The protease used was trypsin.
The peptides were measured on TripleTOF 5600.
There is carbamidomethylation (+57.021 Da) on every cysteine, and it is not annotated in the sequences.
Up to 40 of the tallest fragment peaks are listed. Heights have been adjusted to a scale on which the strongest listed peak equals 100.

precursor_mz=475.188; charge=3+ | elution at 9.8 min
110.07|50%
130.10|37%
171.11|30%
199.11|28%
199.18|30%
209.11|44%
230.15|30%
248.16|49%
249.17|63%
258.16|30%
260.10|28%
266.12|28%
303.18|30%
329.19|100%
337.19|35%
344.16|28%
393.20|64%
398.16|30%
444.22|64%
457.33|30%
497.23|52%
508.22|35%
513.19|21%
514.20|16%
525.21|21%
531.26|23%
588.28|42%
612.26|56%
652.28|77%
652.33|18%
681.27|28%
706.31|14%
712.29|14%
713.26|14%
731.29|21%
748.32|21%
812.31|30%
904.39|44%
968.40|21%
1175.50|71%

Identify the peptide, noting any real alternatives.
SCAHGVCGSDAM[Oxidation]R (confidence 0.99)

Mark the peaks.
393.20	y3
508.22	y4
652.28	y6
812.31	y7
968.40	y9
513.19	b5
612.26	b6
258.16	y2-CH4SO
329.19	y3-CH4SO
531.26	y5-CH4SO
588.28	y6-CH4SO
748.32	y7-CH4SO
712.29	p++
266.12	AHG internal
110.07	Imm-H

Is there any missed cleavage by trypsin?
No missed cleavages.

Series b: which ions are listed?
b5 and b6.

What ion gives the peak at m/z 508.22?
At m/z 508.22 the ion is y4, which denotes the last 4 residues (DAMR), charge 1+.